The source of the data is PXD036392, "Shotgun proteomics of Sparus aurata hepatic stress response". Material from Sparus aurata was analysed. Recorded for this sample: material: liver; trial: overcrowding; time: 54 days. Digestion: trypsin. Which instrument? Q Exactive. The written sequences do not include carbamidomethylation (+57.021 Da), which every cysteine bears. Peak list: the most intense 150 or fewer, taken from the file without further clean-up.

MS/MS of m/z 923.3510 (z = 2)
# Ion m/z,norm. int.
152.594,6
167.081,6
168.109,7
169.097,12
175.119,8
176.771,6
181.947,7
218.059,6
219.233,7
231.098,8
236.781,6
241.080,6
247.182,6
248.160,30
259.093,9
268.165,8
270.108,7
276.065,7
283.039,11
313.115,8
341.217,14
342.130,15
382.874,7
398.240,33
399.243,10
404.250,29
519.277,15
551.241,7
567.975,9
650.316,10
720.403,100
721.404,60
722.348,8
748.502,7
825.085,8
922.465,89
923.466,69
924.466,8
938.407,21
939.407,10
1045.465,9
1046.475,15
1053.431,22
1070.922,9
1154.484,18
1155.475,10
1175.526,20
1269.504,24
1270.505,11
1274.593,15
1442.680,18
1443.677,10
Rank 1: EETGCDTDCQMDGVTK
Confidence: secure
Modified residues: only the fixed ones | Chemical formula: C69H112N20O33S3 | Calculated monoisotopic mass: 1844.6863 Da | Mass error: +0.6 ppm | Intensity explained: 26% | Bonds covered: 9 of 15 | Order not fixed by the main ion series: T3-C5, C9-Q10, G13-V14, T15-K16
Identified fragments:
ion	m/z
a2	231.098
b2-H2O	241.080
y2	248.160
b2	259.093
b3-H2O	342.130
y4	404.250
y5	519.277
y6	650.316
y8	938.407
y8 isotope	939.407
y9	1053.431
y10	1154.484
y11	1269.504
y11 isotope	1270.505